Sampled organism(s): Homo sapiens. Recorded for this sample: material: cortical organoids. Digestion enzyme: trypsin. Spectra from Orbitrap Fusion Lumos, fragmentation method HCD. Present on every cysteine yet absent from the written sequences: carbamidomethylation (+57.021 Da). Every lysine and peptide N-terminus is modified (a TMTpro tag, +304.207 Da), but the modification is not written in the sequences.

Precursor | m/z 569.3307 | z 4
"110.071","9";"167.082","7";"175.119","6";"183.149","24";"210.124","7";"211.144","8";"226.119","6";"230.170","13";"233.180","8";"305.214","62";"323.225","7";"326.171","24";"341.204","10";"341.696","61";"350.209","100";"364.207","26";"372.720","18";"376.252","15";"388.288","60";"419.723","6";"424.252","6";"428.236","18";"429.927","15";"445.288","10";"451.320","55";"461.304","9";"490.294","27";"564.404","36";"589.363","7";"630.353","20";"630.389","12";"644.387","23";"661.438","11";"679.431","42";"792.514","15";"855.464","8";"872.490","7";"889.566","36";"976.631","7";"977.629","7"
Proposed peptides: {"ANAS(+79.97)PQKPLDLK": 0.99}
Modifications: phosphorylation on S4 | Monoisotopic mass: 2273.2966 Da | Precursor error: -1.3 ppm | Share of listed intensity explained: 45% | Protein match: Nuclear receptor corepressor 2 (NCOR2, Q9Y618)
Identified fragments:
"110.071","9" = none;"167.082","7" = none;"175.119","6" = none;"183.149","24" = none;"210.124","7" = none;"211.144","8" = none;"226.119","6" = none;"230.170","13" = none;"233.180","8" = none;"305.214","62" = whole tag;"323.225","7" = none;"326.171","24" = int PLD;"341.204","10" = none;"341.696","61" = none;"350.209","100" = none;"364.207","26" = none;"372.720","18" = none;"376.252","15" = b1;"388.288","60" = none;"419.723","6" = none;"424.252","6" = none;"428.236","18" = none;"429.927","15" = none;"445.288","10" = y5++;"451.320","55" = y1;"461.304","9" = none;"490.294","27" = b2;"564.404","36" = y2;"589.363","7" = none;"630.353","20" = b4-H3PO4;"630.389","12" = none;"644.387","23" = b7-H3PO4++;"661.438","11" = y6++;"679.431","42" = y3;"792.514","15" = y4;"855.464","8" = b6-H3PO4;"872.490","7" = none;"889.566","36" = y5;"976.631","7" = none;"977.629","7" = none